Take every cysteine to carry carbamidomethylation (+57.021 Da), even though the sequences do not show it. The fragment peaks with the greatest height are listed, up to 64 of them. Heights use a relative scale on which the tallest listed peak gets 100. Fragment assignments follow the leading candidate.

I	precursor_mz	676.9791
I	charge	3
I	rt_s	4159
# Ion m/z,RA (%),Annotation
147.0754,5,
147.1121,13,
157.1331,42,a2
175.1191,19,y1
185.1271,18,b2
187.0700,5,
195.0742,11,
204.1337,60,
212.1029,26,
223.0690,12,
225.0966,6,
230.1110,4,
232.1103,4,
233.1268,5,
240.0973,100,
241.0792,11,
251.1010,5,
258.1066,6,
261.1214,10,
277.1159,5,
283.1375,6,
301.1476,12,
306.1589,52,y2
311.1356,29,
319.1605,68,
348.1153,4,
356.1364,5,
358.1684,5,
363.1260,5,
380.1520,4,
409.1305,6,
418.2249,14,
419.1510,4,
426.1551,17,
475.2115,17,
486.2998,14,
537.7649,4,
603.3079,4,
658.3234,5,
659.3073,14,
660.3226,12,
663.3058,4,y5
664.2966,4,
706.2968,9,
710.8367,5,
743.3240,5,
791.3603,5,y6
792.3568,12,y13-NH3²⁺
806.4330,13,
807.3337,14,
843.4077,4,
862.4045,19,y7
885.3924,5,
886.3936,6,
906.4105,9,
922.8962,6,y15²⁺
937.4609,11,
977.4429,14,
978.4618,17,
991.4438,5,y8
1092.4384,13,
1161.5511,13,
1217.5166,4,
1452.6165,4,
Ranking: {"ALEDETKNHEAQIQ(+0.98)DMR": "80%", "anything else": "20%"}
Observed mass: 2027.915 Da

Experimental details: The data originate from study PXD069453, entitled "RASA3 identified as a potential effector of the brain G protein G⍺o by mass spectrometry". The material is from Mus musculus. Sample details: material: whole brain lysate immunoprecipitate; treatment: control IgG IP; extract: gel plug in-gel tryptic digest. The peptides result from digestion with trypsin. Spectra were recorded on Q Exactive Plus using HCD fragmentation.